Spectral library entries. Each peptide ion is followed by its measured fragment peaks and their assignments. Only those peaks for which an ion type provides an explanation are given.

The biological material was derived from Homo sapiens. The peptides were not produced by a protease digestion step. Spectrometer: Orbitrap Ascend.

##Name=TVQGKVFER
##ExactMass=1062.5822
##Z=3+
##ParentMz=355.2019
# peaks
picco 173.13: 80 a_2
picco 175.12: 25 y_1
picco 183.11: 4 b_2-H2O
picco 201.12: 5 b_2
picco 304.16: 7 y_2
picco 434.20: 4 y_3-NH3
picco 451.23: 65 y_3
picco 550.30: 57 y_4
picco 678.40: 18 y_5
picco 735.42: 37 y_6
picco 845.46: 100 y_7-H2O
picco 846.45: 30 y_7-NH3
//
Conf.: 99%

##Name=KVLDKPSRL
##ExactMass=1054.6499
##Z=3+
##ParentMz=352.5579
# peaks
picco 211.14: 6 b_2-NH3
picco 300.70: 7 y_5²⁺
picco 358.21: 10 y_6²⁺
picco 375.24: 17 y_3
picco 405.75: 6 y_7-H2O²⁺
picco 414.75: 10 y_7²⁺
picco 464.28: 13 y_8²⁺
picco 472.29: 100 y_4
picco 600.38: 14 y_5
picco 715.41: 12 y_6
//
Conf.: 99%

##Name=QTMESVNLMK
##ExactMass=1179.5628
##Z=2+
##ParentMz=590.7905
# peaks
picco 130.09: 21 y_1-NH3
picco 147.11: 14 y_1
picco 212.10: 19 b_2-H2O
picco 230.11: 12 b_2
picco 260.14: 9 y_2-H2O
picco 278.15: 24 y_2
picco 391.24: 16 y_3
picco 505.28: 20 y_4
picco 604.35: 13 y_5
picco 691.38: 100 y_6
picco 772.33: 27 b_7-H2O
picco 802.41: 21 y_7-H2O
picco 820.42: 89 y_7
picco 885.41: 23 b_8-H2O
picco 886.40: 11 b_8-NH3
picco 951.47: 75 y_8
//
Conf.: 99%

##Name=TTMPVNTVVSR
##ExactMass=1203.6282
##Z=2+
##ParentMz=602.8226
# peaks
picco 169.13: 4 int(PV-CO)
picco 173.13: 2 int(TV-CO)
picco 175.11: 4 a_2
picco 175.12: 2 y_1
picco 185.09: 7 b_2-H2O
picco 197.13: 3 int(PV)
picco 201.12: 1 int(TV)
picco 203.10: 4 b_2
picco 316.13: 4 b_3-H2O
picco 361.22: 1 y_3
picco 427.25: 1 y_8-H2O²⁺
picco 427.74: 1 y_8-NH3²⁺
picco 460.29: 2 y_4
picco 511.29: 1 int(PVNTV)
picco 561.34: 3 y_5
picco 675.38: 14 y_6
picco 774.44: 7 y_7
picco 871.50: 100 y_8
picco 1002.54: 33 y_9
//
Conf.: 99%

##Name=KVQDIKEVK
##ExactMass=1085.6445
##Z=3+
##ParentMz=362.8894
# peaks
picco 129.10: 100 y_1-H2O
picco 130.09: 21 y_1-NH3
picco 147.11: 20 y_1
picco 211.14: 8 b_2-NH3
picco 228.14: 4 int(VQ)
picco 228.17: 6 b_2
picco 240.14: 8 int(KE-H2O)
picco 242.19: 5 int(IK)
picco 244.09: 9 int(QD)
picco 246.18: 27 y_2
picco 258.15: 4 int(KE)
picco 339.20: 11 b_3-NH3
picco 343.16: 9 int(VQD)
picco 357.21: 38 parent-NH3³⁺
picco 371.23: 5 int(IKE)
picco 375.22: 18 y_3
picco 430.25: 4 y_7²⁺
picco 454.23: 31 b_4-NH3
picco 471.26: 20 b_4
picco 479.78: 5 y_8²⁺
picco 485.31: 4 y_4-H2O
picco 503.32: 51 y_4
picco 616.40: 54 y_5
picco 731.43: 15 y_6
picco 841.48: 13 b_7
picco 859.49: 4 y_7
//
Conf.: 99%

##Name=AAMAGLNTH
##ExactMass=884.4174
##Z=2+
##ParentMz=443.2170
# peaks
picco 110.07: 14 immonium H
picco 115.09: 17 a_2
picco 143.08: 10 b_2
picco 143.12: 9 int(GL-CO)
picco 156.08: 32 y_1
picco 171.11: 8 int(GL)
picco 175.09: 17 int(AM-CO)
picco 203.09: 5 int(AM)
picco 216.10: 5 int(NT)
picco 239.11: 9 y_2-H2O
picco 257.12: 15 y_2
picco 274.12: 10 b_3
picco 353.16: 5 y_3-H2O
picco 371.17: 17 y_3
picco 372.18: 6 y_7²⁺
picco 386.20: 5 int(GLNT)
picco 484.25: 10 y_4
picco 523.27: 7 y_5-H2O
picco 541.27: 80 y_5
picco 594.30: 8 y_6-H2O
picco 595.29: 8 y_6-NH3
picco 612.31: 100 y_6
picco 743.35: 35 y_7
picco 814.39: 5 y_8
//
Conf.: 99%